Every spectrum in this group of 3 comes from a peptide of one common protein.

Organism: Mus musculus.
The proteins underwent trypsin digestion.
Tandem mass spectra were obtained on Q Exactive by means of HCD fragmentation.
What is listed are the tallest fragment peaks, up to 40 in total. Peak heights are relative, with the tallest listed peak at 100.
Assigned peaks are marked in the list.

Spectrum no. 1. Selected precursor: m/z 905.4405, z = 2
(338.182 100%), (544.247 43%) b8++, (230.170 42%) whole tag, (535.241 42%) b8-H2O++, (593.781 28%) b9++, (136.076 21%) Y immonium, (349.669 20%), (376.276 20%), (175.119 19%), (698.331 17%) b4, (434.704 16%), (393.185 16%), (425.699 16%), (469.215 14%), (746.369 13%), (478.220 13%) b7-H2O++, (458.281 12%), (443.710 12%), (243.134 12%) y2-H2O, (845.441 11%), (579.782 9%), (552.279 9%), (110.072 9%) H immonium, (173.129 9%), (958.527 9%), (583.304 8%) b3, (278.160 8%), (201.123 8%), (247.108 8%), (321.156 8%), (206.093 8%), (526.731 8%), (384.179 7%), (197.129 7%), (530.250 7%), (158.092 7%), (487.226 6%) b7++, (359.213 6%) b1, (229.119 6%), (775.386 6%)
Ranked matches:
* (+229.16)-ESHDSTSNVYTVEL (0.99)

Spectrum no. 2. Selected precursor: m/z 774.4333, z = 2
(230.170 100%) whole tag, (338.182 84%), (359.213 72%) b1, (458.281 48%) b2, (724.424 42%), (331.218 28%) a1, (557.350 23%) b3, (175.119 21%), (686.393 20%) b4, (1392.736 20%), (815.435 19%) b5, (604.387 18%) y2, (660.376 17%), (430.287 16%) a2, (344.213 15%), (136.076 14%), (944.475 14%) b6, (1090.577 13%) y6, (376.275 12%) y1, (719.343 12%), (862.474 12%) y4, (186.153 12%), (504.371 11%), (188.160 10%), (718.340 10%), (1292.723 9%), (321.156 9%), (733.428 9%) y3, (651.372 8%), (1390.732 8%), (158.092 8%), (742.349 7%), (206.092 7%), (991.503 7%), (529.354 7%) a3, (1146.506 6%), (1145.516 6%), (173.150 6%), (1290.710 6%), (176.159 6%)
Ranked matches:
* (+229.16)-EVVEEEK(+100.02)K(+229.16) (0.90)

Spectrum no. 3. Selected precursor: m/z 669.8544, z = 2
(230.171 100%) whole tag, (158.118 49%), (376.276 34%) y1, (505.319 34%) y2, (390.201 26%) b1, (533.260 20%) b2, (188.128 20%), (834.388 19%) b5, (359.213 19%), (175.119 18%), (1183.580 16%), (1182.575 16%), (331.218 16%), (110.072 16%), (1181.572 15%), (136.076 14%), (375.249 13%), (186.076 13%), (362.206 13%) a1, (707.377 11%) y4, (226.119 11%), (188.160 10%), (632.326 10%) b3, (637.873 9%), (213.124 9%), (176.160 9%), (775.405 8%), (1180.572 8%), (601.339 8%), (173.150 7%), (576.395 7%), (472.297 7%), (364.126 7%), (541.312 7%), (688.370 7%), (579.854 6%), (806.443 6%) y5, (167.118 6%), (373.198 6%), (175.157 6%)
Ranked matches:
* (+229.16)-C(+57.02)E(+14.02)VSDEK(+229.16) (0.90)

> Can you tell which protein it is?
Myosin-binding protein C, fast-type (Mybpc2, Q5XKE0).

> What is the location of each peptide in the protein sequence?
ESHDSTSNVYTVEL (104-117), EVVEEEKK (188-195), CEVSDEK (455-461).

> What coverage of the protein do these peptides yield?
Coverage: 29 of 1136 residues, 3%.